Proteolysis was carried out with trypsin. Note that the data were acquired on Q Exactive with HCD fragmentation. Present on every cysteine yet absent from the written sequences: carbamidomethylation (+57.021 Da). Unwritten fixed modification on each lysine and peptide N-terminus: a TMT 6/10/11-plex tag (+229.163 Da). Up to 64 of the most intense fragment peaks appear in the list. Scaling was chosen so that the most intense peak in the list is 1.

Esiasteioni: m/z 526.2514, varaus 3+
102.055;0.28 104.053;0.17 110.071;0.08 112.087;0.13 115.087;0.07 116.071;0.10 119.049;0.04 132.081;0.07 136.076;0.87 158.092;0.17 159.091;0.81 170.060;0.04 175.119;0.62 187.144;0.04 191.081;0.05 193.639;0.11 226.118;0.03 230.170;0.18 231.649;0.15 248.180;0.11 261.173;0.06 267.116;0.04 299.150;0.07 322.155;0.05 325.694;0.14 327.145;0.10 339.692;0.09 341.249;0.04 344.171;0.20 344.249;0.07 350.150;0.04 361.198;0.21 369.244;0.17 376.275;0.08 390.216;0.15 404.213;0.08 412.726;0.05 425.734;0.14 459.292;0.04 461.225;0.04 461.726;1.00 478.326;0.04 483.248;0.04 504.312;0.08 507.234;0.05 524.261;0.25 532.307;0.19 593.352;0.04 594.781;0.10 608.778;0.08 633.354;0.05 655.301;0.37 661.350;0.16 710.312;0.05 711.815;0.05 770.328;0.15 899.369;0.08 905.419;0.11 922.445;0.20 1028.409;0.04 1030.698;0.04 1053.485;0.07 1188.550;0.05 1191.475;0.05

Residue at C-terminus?
Residue: arginine (R).

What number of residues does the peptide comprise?
Its length is 9 residues.

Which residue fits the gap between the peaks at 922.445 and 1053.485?
The step is 131.040; methionine (M) has residue mass 131.040 and matches it.

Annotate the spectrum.
- y1, 175.119
- y2, 361.198
- y3, 524.261
- y4, 655.301
- y5, 770.328
- y6, 899.369
- y7, 1028.409
- y8, 1191.475
- b1++, 193.639
- b3++, 339.692
- b4++, 404.213
- b5, 922.445
- b5++, 461.726
- b6, 1053.485
- b7++, 608.778
- y1-NH3, 158.092
- y2-NH3, 344.171
- y3-NH3, 507.234
- b2-NH3, 532.307
- b3-NH3, 661.350
- b5-NH3, 905.419
- int YW-CO, 322.155
- int YW, 350.150
- imm(E), 102.055
- imm(M), 104.053
- imm(R-NH3), 112.087
- imm(Y), 136.076
- imm(W), 159.091
- intact tag, 230.170

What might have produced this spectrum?
RYEEDMYWR (0.99)

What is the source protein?
Zinc finger RNA-binding protein (Zfr, O88532), residues 661 to 669.

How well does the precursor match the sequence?
Expected m/z 526.2520; deviation -1.2 ppm.